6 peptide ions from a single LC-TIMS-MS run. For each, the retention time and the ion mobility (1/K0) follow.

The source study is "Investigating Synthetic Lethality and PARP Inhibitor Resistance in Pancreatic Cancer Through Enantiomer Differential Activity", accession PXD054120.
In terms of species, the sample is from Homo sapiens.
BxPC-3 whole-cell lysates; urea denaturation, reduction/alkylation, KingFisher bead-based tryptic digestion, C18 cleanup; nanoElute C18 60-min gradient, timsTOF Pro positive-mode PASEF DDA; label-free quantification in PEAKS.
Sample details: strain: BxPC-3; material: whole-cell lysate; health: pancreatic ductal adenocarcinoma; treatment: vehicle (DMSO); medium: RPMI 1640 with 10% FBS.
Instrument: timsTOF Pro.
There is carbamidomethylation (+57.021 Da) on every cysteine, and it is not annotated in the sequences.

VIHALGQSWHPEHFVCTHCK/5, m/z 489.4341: 24.7 min, 1/K0 0.783
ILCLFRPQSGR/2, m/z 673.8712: 28.8 min, 1/K0 0.956
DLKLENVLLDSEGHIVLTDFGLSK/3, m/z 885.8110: 54.5 min, 1/K0 0.981
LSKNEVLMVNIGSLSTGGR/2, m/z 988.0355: 37.5 min, 1/K0 1.140
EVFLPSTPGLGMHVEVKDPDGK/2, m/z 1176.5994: 36.5 min, 1/K0 1.199
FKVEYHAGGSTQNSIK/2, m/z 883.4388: 18.1 min, 1/K0 1.068